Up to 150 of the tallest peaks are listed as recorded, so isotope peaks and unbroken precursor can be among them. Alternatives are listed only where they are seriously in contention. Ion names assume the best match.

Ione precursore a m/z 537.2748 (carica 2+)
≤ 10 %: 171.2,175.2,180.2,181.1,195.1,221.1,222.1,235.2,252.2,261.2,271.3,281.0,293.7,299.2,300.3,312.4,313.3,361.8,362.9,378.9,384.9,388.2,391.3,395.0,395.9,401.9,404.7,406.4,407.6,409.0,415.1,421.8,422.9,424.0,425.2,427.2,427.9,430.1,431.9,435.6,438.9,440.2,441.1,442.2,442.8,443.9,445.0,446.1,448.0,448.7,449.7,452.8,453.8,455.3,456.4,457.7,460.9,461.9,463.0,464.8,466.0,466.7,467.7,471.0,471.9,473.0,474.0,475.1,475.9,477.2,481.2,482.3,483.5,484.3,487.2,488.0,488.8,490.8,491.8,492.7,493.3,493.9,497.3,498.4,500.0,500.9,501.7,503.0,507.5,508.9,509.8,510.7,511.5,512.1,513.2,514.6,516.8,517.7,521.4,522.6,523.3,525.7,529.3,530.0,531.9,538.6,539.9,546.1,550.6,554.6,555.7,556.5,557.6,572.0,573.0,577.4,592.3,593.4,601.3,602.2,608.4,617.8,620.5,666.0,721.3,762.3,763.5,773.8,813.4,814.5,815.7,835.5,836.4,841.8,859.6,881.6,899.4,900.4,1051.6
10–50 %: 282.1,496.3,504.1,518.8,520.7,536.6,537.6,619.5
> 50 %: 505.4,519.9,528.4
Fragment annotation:
  455.3 b(4)
  482.3 y(4)
  528.4 prec-H2O^2
  592.3 b(5)
  593.4 b(5) M+1
  619.5 y(5)
  620.5 y(5) M+1
  813.4 y(7)
  814.5 y(7) M+1
  899.4 b(8)
  900.4 b(8) M+1
Candidate: LM[Oxidation]GHHGLHR
Reliability: 90%
PTMs: oxidation on M2
Calculated monoisotopic mass: 1072.5349 Da
Mass error: +0.2 ppm
Explained intensity: 16%
Bonds covered: 4 of 8
Neutral mass: 1072.535 Da
Stretches of unproven order: L1-M2, G3-H4, G6-H8

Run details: The digest was prepared with trypsin. MS/MS on LTQ Orbitrap Velos, fragmentation by CID. Low-resolution MS/MS; allow 0.5 m/z on fragment masses.